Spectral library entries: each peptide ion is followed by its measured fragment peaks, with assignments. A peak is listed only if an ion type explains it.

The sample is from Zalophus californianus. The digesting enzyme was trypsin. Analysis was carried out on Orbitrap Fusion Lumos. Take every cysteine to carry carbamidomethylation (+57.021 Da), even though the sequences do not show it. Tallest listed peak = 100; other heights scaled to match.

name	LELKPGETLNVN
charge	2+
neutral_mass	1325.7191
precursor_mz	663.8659
Peak m/z  relative abundance  Ion
102.055  7  immonium E
133.061  71  y1
214.119  23  y2-H2O
215.104  13  y2-NH3
215.139  74  a2
232.130  35  y2
243.135  100  b2
284.125  20  PGE internal
329.184  13  TLN internal
356.218  15  b3
385.173  22  PGET internal
434.747  8  b8²⁺
498.258  27  PGETL internal
612.302  51  PGETLN internal
739.434  7  a7
767.431  9  b7
826.395  19  y8-NH3
843.426  18  y8
850.469  16  b8-H2O
868.480  45  b8
971.525  12  y9
981.561  34  b9
1067.563  11  y10-NH3
1078.588  12  b10-NH3
1095.608  65  b10
END
Assignment confidence: near certain, 99%

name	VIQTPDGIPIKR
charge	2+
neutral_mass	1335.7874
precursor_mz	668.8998
Peak m/z  relative abundance  Ion
101.071  17  immonium Q
175.119  20  y1
185.093  8  PD-CO internal
185.165  33  a2
202.120  6  QT-CO internal
212.104  10  QT-H2O internal
213.088  8  PD internal
213.160  15  b2
230.114  14  QT internal
242.151  7  IQ internal
270.110  5  PDG internal
341.220  14  b3
448.274  12  y8²⁺
498.798  4  y9²⁺
513.354  32  y4
553.824  6  y10-H2O²⁺
554.319  11  y10-NH3²⁺
683.460  37  y6
798.488  8  y7
878.514  4  y8-NH3
895.541  100  y8
996.589  30  y9
1106.638  6  y10-H2O
1107.628  9  y10-NH3
1124.639  27  y10
END
Assignment confidence: near certain, 99%

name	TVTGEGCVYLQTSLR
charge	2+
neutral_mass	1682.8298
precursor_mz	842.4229
Peak m/z  relative abundance  Ion
101.071  11  immonium Q
102.055  4  immonium E
131.081  4  TG-CO internal
136.076  13  immonium Y
159.076  20  TG internal
173.129  100  a2
175.119  29  y1
187.072  11  GE internal
201.124  45  b2
218.059  4  GC internal
230.114  5  QT internal
244.093  5  GEG internal
270.109  9  TGE-H2O internal
288.120  15  TGE internal
302.172  7  b3
317.127  4  GCV internal
341.182  4  b4-H2O
345.141  5  TGEG internal
359.191  4  b4
375.236  12  y3
476.285  21  y4
586.334  4  y5-H2O
604.345  31  y5
717.427  39  y6
880.492  84  y7
979.560  43  y8
1139.596  25  y9
1196.614  67  y10
1325.654  17  y11
1382.682  32  y12
1466.689  5  y13-NH3
1483.727  33  y13
1484.727  35  y13 iso1
END
Assignment confidence: near certain, 99%

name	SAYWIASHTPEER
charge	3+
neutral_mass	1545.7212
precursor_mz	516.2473
Peak m/z  relative abundance  Ion
110.072  4  immonium H
131.082  19  a2
136.076  100  immonium Y
159.077  7  b2
159.092  16  immonium W
175.120  8  y1
304.163  8  y2
375.684  4  y6-H2O²⁺
419.199  4  y7-H2O²⁺
454.718  3  y8-H2O²⁺
463.722  4  y8²⁺
520.265  7  y9²⁺
520.765  7  y9²⁺ iso1
530.260  16  y4
631.309  10  y5
768.371  5  y6
855.401  7  y7
926.438  15  y8
END
Assignment confidence: near certain, 99%